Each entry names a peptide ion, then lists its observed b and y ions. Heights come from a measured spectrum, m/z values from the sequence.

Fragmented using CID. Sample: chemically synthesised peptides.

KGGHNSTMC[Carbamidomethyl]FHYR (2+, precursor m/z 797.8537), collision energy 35
productMz:338.182 ab:22 id:y2+
productMz:380.204 ab:14 id:b4+
productMz:457.194 ab:5 id:y6++
productMz:475.241 ab:22 id:y3+
productMz:487.203 ab:3 id:b9++
productMz:494.247 ab:12 id:b5+
productMz:560.737 ab:4 id:b10++
productMz:581.279 ab:6 id:b6+
productMz:608.255 ab:13 id:y9++
productMz:622.310 ab:34 id:y4+
productMz:629.266 ab:10 id:b11++
productMz:676.785 ab:29 id:y10++
productMz:682.327 ab:10 id:b7+
productMz:705.296 ab:26 id:y11++
productMz:710.798 ab:12 id:b12++
productMz:733.806 ab:100 id:y12++
productMz:782.340 ab:58 id:y5+
productMz:813.367 ab:9 id:b8+
productMz:913.381 ab:47 id:y6+
productMz:973.398 ab:12 id:b9+
productMz:1014.428 ab:42 id:y7+
productMz:1101.460 ab:86 id:y8+
productMz:1120.466 ab:19 id:b10+
productMz:1215.503 ab:73 id:y9+
productMz:1257.525 ab:6 id:b11+
productMz:1352.562 ab:8 id:y10+
productMz:1409.584 ab:4 id:y11+
productMz:1420.589 ab:15 id:b12+
productMz:1466.605 ab:15 id:y12+

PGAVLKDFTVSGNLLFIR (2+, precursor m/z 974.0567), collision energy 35
productMz:288.203 ab:2 id:y2+
productMz:325.187 ab:14 id:b4+
productMz:435.271 ab:11 id:y3+
productMz:438.271 ab:19 id:b5+
productMz:465.258 ab:2 id:b9++
productMz:509.806 ab:6 id:y9++
productMz:514.792 ab:4 id:b10++
productMz:548.355 ab:11 id:y4+
productMz:558.308 ab:5 id:b11++
productMz:560.330 ab:4 id:y10++
productMz:566.366 ab:18 id:b6+
productMz:586.819 ab:4 id:b12++
productMz:633.864 ab:3 id:y11++
productMz:643.841 ab:5 id:b13++
productMz:661.440 ab:7 id:y5+
productMz:681.393 ab:13 id:b7+
productMz:691.377 ab:7 id:y12++
productMz:700.383 ab:5 id:b14++
productMz:755.425 ab:16 id:y13++
productMz:756.925 ab:12 id:b15++
productMz:775.482 ab:10 id:y6+
productMz:811.967 ab:18 id:y14++
productMz:828.461 ab:33 id:b8+
productMz:830.459 ab:7 id:b16++
productMz:832.504 ab:45 id:y7+
productMz:861.501 ab:15 id:y15++
productMz:887.001 ab:7 id:b17++
productMz:897.020 ab:5 id:y16++
productMz:919.536 ab:72 id:y8+
productMz:925.530 ab:8 id:y17++
productMz:929.509 ab:37 id:b9+
productMz:1018.604 ab:36 id:y9+
productMz:1028.578 ab:29 id:b10+
productMz:1115.609 ab:24 id:b11+
productMz:1119.652 ab:47 id:y10+
productMz:1172.631 ab:5 id:b12+
productMz:1266.720 ab:72 id:y11+
productMz:1286.674 ab:8 id:b13+
productMz:1381.747 ab:100 id:y12+
productMz:1399.758 ab:9 id:b14+
productMz:1509.842 ab:37 id:y13+
productMz:1512.842 ab:14 id:b15+
productMz:1622.927 ab:18 id:y14+
productMz:1659.911 ab:5 id:b16+
productMz:1772.995 ab:11 id:b17+

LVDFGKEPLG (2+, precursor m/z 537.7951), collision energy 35
productMz:189.123 ab:1 id:y2+
productMz:213.160 ab:28 id:b2+
productMz:286.176 ab:10 id:y3+
productMz:328.187 ab:19 id:b3+
productMz:415.219 ab:3 id:y4+
productMz:431.719 ab:4 id:y8++
productMz:443.737 ab:16 id:b8++
productMz:475.255 ab:12 id:b4+
productMz:481.253 ab:2 id:y9++
productMz:500.279 ab:37 id:b9++
productMz:600.335 ab:37 id:y6+
productMz:660.372 ab:3 id:b6+
productMz:747.404 ab:21 id:y7+
productMz:789.414 ab:14 id:b7+
productMz:862.430 ab:100 id:y8+
productMz:886.467 ab:3 id:b8+
productMz:961.499 ab:2 id:y9+

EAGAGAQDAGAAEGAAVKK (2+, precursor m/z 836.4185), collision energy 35
productMz:258.108 ab:2 id:b3+
productMz:275.208 ab:8 id:y2+
productMz:329.146 ab:3 id:b4+
productMz:374.276 ab:8 id:y3+
productMz:386.167 ab:3 id:b5+
productMz:445.313 ab:11 id:y4+
productMz:457.204 ab:5 id:b6+
productMz:516.350 ab:4 id:y5+
productMz:573.372 ab:38 id:y6+
productMz:585.263 ab:7 id:b7+
productMz:608.320 ab:3 id:y13++
productMz:643.839 ab:14 id:y14++
productMz:672.349 ab:27 id:y15++
productMz:700.290 ab:18 id:b8+
productMz:702.414 ab:23 id:y7+
productMz:707.868 ab:20 id:y16++
productMz:736.379 ab:74 id:y17++
productMz:763.366 ab:2 id:b18++
productMz:771.327 ab:21 id:b9+
productMz:773.452 ab:42 id:y8+
productMz:828.348 ab:21 id:b10+
productMz:844.489 ab:8 id:y9+
productMz:899.385 ab:6 id:b11+
productMz:901.510 ab:65 id:y10+
productMz:970.422 ab:6 id:b12+
productMz:972.547 ab:100 id:y11+
productMz:1087.574 ab:66 id:y12+
productMz:1099.465 ab:12 id:b13+
productMz:1156.487 ab:1 id:b14+
productMz:1215.633 ab:34 id:y13+
productMz:1227.524 ab:4 id:b15+
productMz:1286.670 ab:9 id:y14+
productMz:1298.561 ab:8 id:b16+
productMz:1343.691 ab:16 id:y15+
productMz:1397.629 ab:12 id:b17+
productMz:1414.729 ab:1 id:y16+
productMz:1525.724 ab:3 id:b18+

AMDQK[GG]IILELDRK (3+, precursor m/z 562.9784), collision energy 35
productMz:203.085 ab:5 id:b2+
productMz:266.166 ab:1 id:y4++
productMz:303.214 ab:17 id:y2+
productMz:318.112 ab:2 id:b3+
productMz:330.687 ab:2 id:y5++
productMz:387.229 ab:12 id:y6++
productMz:401.200 ab:2 id:b6++
productMz:418.241 ab:7 id:y3+
productMz:443.771 ab:10 id:y7++
productMz:446.170 ab:2 id:b4+
productMz:457.742 ab:4 id:b7++
productMz:500.314 ab:6 id:y8++
productMz:514.284 ab:3 id:b8++
productMz:531.325 ab:14 id:y4+
productMz:578.805 ab:3 id:b9++
productMz:621.382 ab:8 id:y9++
productMz:635.347 ab:2 id:b10++
productMz:660.367 ab:18 id:y5+
productMz:685.412 ab:11 id:y10++
productMz:688.308 ab:4 id:b5+
productMz:692.861 ab:4 id:b11++
productMz:742.925 ab:100 id:y11++
productMz:770.911 ab:4 id:b12++
productMz:773.452 ab:16 id:y6+
productMz:801.392 ab:12 id:b6+
productMz:808.445 ab:11 id:y12++
productMz:886.536 ab:4 id:y7+
productMz:914.476 ab:9 id:b7+
productMz:999.620 ab:1 id:y8+
productMz:1027.560 ab:2 id:b8+
productMz:1156.603 ab:1 id:b9+

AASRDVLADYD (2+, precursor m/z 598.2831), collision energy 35
productMz:251.124 ab:13 id:b5++
productMz:297.108 ab:28 id:y2+
productMz:300.659 ab:3 id:b6++
productMz:357.201 ab:1 id:b7++
productMz:386.215 ab:2 id:b4+
productMz:392.719 ab:2 id:b8++
productMz:412.135 ab:18 id:y3+
productMz:450.233 ab:14 id:b9++
productMz:483.172 ab:27 id:y4+
productMz:483.730 ab:6 id:y8++
productMz:501.242 ab:10 id:b5+
productMz:527.246 ab:8 id:y9++
productMz:531.764 ab:100 id:b10++
productMz:562.765 ab:3 id:y10++
productMz:695.325 ab:2 id:y6+
productMz:713.394 ab:45 id:b7+
productMz:784.431 ab:67 id:b8+
productMz:810.352 ab:1 id:y7+
productMz:899.458 ab:67 id:b9+
productMz:1053.485 ab:2 id:y9+
productMz:1062.521 ab:2 id:b10+